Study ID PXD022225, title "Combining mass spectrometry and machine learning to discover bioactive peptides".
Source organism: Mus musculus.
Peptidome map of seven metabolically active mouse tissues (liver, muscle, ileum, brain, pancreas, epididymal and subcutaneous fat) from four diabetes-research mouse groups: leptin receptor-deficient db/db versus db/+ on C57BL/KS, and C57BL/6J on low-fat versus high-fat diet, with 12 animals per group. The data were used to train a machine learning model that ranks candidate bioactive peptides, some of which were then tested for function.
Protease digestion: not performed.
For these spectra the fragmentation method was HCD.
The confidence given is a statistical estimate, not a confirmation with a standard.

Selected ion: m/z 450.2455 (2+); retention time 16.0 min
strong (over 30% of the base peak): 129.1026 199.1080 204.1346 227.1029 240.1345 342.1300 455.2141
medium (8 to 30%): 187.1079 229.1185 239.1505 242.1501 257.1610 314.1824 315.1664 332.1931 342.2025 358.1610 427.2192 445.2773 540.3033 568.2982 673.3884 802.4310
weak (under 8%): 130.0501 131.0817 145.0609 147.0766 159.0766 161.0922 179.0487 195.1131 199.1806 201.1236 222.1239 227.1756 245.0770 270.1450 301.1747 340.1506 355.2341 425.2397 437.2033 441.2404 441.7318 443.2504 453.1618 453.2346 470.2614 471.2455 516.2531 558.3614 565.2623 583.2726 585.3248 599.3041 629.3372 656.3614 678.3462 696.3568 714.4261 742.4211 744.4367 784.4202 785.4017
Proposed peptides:
1. PEDLIQKG - confident, 99%
PTMs: none | Formula: C39H66N10O14 | Monoisotopic mass: 898.4760 Da | Intensity explained: 69% | Bonds covered: 6 of 7 | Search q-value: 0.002 | Protein match: Fatty acid-binding protein, liver (Fabp1, P12710) | Protein positions: 25-32 | Protein's organism: Mus musculus | Observed mass: 898.476 Da | Residues the ladder does not order: K7-G8
Identified fragments:
b3	342.1300
a2	199.1080
b4	455.2141
y2	204.1346
b2	227.1029
y3-NH3	315.1664
a4	427.2192
y6	673.3884
y7	802.4310
y3	332.1931
y3-H2O	314.1824
b5	568.2982
a5	540.3033
y2-NH3	187.1079
int(IQ)	242.1501
int(DL)	229.1185
int(EDL)	358.1610
int(DLI)	342.2025
int(QK)	257.1610
y4	445.2773
y5	558.3614
parent-NH3++	441.7318
int(ED)	245.0770
y6-NH3	656.3614
b6	696.3568
int(EDLI)	471.2455
y7-NH3	785.4017
int(LIQ)	355.2341
y7-H2O	784.4202
int(DL-CO)	201.1236
int(DLIQ)	470.2614
int(LI-CO)	199.1806
int(EDL-H2O)	340.1506
int(LI)	227.1756
parent-H2O++	441.2404
b4-H2O	437.2033
b6-H2O	678.3462